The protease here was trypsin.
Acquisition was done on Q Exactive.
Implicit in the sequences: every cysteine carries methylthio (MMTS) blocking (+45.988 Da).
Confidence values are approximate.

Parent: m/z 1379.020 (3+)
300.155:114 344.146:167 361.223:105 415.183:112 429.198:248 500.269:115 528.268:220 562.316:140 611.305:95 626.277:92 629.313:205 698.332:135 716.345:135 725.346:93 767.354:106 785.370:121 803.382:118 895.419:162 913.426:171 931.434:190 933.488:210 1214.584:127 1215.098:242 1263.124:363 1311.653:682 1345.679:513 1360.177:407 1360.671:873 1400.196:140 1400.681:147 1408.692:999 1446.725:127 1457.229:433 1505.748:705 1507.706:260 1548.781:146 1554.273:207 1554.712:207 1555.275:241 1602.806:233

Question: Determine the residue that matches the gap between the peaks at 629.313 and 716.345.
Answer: The spacing comes out at 87.032. That corresponds to serine (S), residue mass 87.032.

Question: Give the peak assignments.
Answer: 300.155 -> b3, 344.146 -> DEV internal, 429.198 -> b4, 500.269 -> a5, 528.268 -> b5, 562.316 -> y5, 611.305 -> b6-H2O, 629.313 -> b6, 698.332 -> b7-H2O, 716.345 -> b7, 785.370 -> b8-H2O, 803.382 -> b8, 913.426 -> b9-H2O, 931.434 -> b9, 933.488 -> y8, 1214.584 -> y22++, 1263.124 -> y23++, 1311.653 -> y24++, 1345.679 -> y12, 1360.177 -> y25++, 1360.671 -> y25++ M+1, 1400.196 -> y26-NH3++, 1408.692 -> y26++, 1446.725 -> y13, 1457.229 -> y27++, 1505.748 -> y28++, 1554.273 -> y29++, 1602.806 -> y30++

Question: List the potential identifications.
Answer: ALDEVTSSQPPPPPPPPPPTQEAQETTPSLDEELSKEAK
Estimated confidence: very high, 99%

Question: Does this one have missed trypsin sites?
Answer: 1, C-terminal to K36.